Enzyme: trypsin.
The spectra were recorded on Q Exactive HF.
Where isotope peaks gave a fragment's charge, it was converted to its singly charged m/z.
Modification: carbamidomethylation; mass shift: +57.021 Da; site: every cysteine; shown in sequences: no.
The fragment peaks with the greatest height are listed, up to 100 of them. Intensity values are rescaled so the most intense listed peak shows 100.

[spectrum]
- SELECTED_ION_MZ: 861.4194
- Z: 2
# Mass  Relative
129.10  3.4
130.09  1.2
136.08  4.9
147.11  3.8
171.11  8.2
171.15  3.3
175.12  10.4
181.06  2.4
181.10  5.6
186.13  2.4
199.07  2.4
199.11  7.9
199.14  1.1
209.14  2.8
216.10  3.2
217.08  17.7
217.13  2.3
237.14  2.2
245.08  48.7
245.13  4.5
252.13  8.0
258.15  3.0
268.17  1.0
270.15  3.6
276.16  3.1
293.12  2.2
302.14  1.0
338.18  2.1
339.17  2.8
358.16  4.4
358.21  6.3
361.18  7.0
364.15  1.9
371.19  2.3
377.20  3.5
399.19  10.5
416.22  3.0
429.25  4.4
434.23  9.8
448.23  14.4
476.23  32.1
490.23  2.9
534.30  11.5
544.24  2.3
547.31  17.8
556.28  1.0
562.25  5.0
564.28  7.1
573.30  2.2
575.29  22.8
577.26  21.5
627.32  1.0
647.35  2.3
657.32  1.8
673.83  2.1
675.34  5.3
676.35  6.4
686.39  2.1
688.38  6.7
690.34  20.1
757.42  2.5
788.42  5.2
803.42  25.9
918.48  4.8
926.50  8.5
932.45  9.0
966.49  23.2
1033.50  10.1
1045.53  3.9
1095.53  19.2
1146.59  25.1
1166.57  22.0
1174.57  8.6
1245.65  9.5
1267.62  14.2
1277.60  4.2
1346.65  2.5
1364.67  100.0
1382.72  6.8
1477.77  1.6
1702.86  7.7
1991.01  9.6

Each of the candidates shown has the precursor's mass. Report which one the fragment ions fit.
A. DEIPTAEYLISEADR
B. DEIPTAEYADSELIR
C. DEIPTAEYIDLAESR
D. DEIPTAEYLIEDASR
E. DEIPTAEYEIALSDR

A. Count of matched b and y ions: 14 for A, 10 for B, 11 for C, 12 for D and 10 for E.

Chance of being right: 0.90
Peak assignments: y_1 at 175.12, y_3 at 361.18, y_4 at 490.23, y_5 at 577.26, y_6 at 690.34, y_7 at 803.42, y_8 at 966.49, y_9 at 1095.53, y_10 at 1166.57, y_11 at 1267.62, y_12 at 1364.67, y_13 at 1477.77, b_2 at 245.08, b_3 at 358.16, y_12-18 at 1346.65, y_12-18^2 at 673.83, a_2 at 217.08, internal PT-28 at 171.11, internal PT-18 at 181.10, internal PT at 199.11, internal PTA-18 at 252.13, internal PTA at 270.15, internal EY at 293.12, internal TAE at 302.14, internal AEY at 364.15, internal PTAE at 399.19, internal PTAEY at 562.25, internal PTAEYL at 675.34, immonium Y at 136.08